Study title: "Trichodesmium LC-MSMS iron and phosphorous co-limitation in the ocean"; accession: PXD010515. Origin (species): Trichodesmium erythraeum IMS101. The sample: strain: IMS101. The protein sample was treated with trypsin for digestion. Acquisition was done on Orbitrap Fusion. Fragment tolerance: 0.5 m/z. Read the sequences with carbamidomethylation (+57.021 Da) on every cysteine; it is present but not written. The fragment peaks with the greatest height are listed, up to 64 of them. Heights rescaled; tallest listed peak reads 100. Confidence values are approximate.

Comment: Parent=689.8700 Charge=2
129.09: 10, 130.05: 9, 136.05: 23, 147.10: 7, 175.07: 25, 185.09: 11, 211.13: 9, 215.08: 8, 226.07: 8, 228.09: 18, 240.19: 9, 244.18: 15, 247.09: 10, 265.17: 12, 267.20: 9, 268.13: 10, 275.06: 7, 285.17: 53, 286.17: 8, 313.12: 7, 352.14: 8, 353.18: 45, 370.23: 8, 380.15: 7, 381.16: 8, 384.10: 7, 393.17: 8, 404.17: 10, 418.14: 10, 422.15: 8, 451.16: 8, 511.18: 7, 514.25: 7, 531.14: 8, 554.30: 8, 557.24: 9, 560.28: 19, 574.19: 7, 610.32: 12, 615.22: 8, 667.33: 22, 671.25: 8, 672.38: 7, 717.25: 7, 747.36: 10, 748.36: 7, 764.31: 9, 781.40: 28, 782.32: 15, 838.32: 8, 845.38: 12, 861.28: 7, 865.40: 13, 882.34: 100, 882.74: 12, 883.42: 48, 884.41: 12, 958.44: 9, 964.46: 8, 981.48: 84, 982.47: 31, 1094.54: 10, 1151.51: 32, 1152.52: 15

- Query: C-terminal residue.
  Arginine, symbol R.

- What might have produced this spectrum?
  LNGLVTNSEIYR
Certainty: firm

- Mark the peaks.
  y1 175.07
y3 451.16
y5 667.33
y6 781.40
y7 882.34
y8 981.48
y9 1094.54
y10 1151.51
b2 228.09
b3 285.17
y6-NH3 764.31
y7-NH3 865.40
y8-NH3 964.46
b2-NH3 211.13
b3-H2O 267.20
b3-NH3 268.13
b4-H2O 380.15
b4-NH3 381.16
a4 370.23
Y immonium 136.05
y6 M+1 782.32
y8 M+1 982.47
y10 M+1 1152.52

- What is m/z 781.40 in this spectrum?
  At m/z 781.40: y6, corresponding to the last 6 residues (NSEIYR), charge 1+.